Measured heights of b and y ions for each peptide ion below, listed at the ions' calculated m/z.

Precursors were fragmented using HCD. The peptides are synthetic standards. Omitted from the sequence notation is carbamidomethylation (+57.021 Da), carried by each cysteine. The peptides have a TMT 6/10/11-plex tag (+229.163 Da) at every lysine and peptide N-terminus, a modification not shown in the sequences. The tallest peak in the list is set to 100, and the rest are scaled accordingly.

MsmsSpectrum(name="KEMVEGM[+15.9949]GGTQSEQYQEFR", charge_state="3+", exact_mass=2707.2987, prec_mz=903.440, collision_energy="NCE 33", mz=np.array([175.1190,322.1874,358.7390,424.2592,451.2299,473.7934,538.3148,566.8254,579.2885,587.4281,640.3431,668.8539,697.3646,742.3519,747.8885,811.9178,870.4105,946.5796,983.9844,999.4531,1075.6222,1086.4851,1132.6437,1214.5437,1315.5913,1372.6128,1429.6343]), relInt=np.array([77,58,52,73,22,60,100,70,30,15,20,10,10,43,22,30,67,18,12,35,27,70,12,27,20,15,32]), ion=["y1","y2","b2^2+","b3^2+","y3","b4^2+","b5^2+","b6^2+","y4","b1","b7^2+","b8^2+","b9^2+","y5","b10^2+","b11^2+","y6","b4","b14^2+","y7","b5","y8","b6","y9","y10","y11","y12"])

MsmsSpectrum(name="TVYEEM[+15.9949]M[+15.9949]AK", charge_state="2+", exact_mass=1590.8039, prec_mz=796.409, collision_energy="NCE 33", mz=np.array([331.2179,376.2757,430.2863,447.3128,593.3496,594.3483,722.3922,741.3837,851.4348,870.4263,998.4702,999.4688,1145.5056,1162.5321,1216.5427,1261.6006]), relInt=np.array([83,50,100,41,55,20,64,18,48,14,10,12,7,15,7,7]), ion=["b1","y1","b2","y2","b3","y3","b4","y4","b5","y5","b6","y6","b7","y7","b8","y8"])

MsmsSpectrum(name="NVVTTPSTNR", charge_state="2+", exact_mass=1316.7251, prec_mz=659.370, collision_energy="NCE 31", mz=np.array([175.1190,289.1619,344.2131,443.2816,477.2416,542.3500,574.2944,643.3976,675.3420,744.4453,776.3897,875.4581,928.5301,974.5266,1029.5778,1143.6207]), relInt=np.array([48,7,75,81,3,63,41,57,17,98,73,100,18,47,10,25]), ion=["y1","y2","b1","b2","y4","b3","y5","b4","y6","b5","y7","y8","b7","y9","b8","b9"])

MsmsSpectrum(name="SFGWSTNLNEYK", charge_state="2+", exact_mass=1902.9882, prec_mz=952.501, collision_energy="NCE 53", mz=np.array([317.2022,376.2757,464.2707,521.2921,539.3391,668.3817,707.3714,794.4034,895.4511,1009.4941]), relInt=np.array([100,23,38,52,7,2,13,7,1,3]), ion=["b1","y1","b2","b3","y2","y3","b4","b5","b6","b7"])

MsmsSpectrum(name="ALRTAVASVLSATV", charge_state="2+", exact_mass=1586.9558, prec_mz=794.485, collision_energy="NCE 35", mz=np.array([118.0863,219.1339,301.2073,414.2914,456.7950,490.2871,500.3111,549.8453,570.3925,606.3873,649.9033,685.4219,735.9457,841.5457,912.5828,999.6149,1098.6832,1211.7673,1298.7993,1369.8364]), relInt=np.array([7,37,5,5,7,4,47,73,9,76,100,32,33,3,4,14,21,7,7,4]), ion=["y1","y2","b1","b2","b7^2+","y5","b8^2+","b9^2+","b3","b10^2+","b11^2+","b12^2+","b13^2+","b6","b7","b8","b9","b10","b11","b12"])

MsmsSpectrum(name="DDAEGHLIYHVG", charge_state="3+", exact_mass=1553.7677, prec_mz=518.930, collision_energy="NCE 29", mz=np.array([175.1077,312.1666,345.1971,419.7321,427.6957,448.2429,460.2241,475.2299,484.2378,512.7642,531.2612,540.7798,548.2827,588.3140,622.3115,660.3038,690.8409,701.3981,717.3253,854.3842,967.4683,1080.5522,1243.6156]), relInt=np.array([33,14,3,12,94,18,17,12,86,1,12,94,7,17,100,21,49,16,35,5,2,4,6]), ion=["y2","y3","b1","y7^2+","b6^2+","y8^2+","b2","y4","b7^2+","y9^2+","b3","b8^2+","y10^2+","y5","b9^2+","b4","b10^2+","y6","b5","b6","b7","b8","b9"])

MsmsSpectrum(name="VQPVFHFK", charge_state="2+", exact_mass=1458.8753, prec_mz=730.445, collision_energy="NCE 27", mz=np.array([329.2386,376.2757,404.2394,457.2972,469.2765,502.3000,523.3442,554.3500,566.3292,653.4184,660.4031,800.4868,807.4715,906.5399,937.5457,1003.5927,1084.6141,1131.6512]), relInt=np.array([66,33,3,100,3,11,37,3,4,25,25,22,22,5,19,67,6,12]), ion=["b1","y1","y4^2+","b2","b6^2+","y6^2+","y2","b3","y7^2+","b4","y3","b5","y4","y5","b6","y6","b7","y7"])

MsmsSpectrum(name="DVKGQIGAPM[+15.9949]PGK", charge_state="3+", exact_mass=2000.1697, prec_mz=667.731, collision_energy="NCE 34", mz=np.array([265.6786,339.1963,345.1971,376.2757,387.7227,401.2654,429.7761,433.2972,444.2656,493.8054,530.3500,550.3474,578.8582,614.3767,662.9031,677.3854,736.4208,774.4381,801.5234,858.5449,902.4967,986.6035,1099.6876,1156.7090,1227.7461]), relInt=np.array([15,1,17,16,3,5,8,14,6,44,100,16,50,41,4,2,2,5,5,4,1,11,5,11,9]), ion=["y3^2+","y4^2+","b1","y1","y5^2+","b3^2+","b4^2+","y2","b2","b5^2+","y3","b6^2+","b7^2+","b8^2+","b9^2+","y4","b10^2+","y5","b3","b4","y7","b5","b6","b7","b8"])

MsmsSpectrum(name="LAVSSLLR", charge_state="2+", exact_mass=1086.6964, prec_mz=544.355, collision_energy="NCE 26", mz=np.array([175.1190,288.2030,343.2543,414.2914,513.3598,575.3511,600.3918,674.4196,687.4238,745.4567,800.5079,913.5920]), relInt=np.array([100,4,44,23,19,15,9,20,24,68,90,79]), ion=["y1","y2","b1","b2","b3","y5","b4","y6","b5","y7","b6","b7"])

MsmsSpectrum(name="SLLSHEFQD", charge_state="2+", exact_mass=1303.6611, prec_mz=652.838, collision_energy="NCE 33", mz=np.array([262.1034,317.2022,384.2343,409.1718,430.2863,448.7556,522.2898,543.3704,586.3191,630.4024,675.2733,762.3053,767.4613,896.5039,1043.5723]), relInt=np.array([9,3,41,4,8,100,23,18,14,37,2,1,12,14,4]), ion=["y2","b1","b5^2+","y3","b2","b6^2+","b7^2+","b3","b8^2+","b4","y5","y6","b5","b6","b7"])